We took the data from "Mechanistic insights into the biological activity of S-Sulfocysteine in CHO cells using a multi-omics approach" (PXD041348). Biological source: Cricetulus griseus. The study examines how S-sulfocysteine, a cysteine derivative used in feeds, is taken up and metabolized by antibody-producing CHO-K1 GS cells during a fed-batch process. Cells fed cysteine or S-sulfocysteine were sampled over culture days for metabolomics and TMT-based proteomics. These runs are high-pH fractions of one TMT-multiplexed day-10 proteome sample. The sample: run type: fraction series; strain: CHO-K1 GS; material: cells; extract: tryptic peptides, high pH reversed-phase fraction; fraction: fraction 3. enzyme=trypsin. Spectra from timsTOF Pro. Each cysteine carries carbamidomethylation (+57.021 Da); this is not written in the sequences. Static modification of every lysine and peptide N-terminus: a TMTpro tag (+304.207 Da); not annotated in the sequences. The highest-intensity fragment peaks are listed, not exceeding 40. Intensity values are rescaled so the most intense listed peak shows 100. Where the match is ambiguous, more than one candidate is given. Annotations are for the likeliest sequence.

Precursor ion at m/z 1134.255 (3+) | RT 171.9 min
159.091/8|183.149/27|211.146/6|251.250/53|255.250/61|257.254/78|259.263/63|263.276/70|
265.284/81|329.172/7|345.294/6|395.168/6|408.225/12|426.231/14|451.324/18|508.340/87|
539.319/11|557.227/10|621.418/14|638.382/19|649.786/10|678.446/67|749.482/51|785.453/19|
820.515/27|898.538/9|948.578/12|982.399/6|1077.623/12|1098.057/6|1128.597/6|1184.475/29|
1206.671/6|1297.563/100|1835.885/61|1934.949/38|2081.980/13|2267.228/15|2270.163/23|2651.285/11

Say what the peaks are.
1297.563  b8
508.340  y2
678.446  y4
1835.885  b13
749.482  y5
1934.949  b14
1184.475  b7
820.515  y6
638.382  PLSQIV internal
451.324  y1
426.231  PLSQ internal
621.418  y3
2081.980  b15
1077.623  y8
948.578  y7
539.319  y8++
1206.671  y9
982.399  b5
1128.597  p-NH3+++

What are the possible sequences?
1) NNECCMAIPLSQIVFIEEQAAGIGK	99%

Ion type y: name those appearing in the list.
y1, y2, y3, y4, y5, y6, y7, y8 and y9.

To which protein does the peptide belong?
Vacuolar protein-sorting-associated protein 36 (H671_1g2833, A0A061IPK7), residues 68 to 92 (other genes whose proteins hold it: 2).

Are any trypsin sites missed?
Zero missed sites.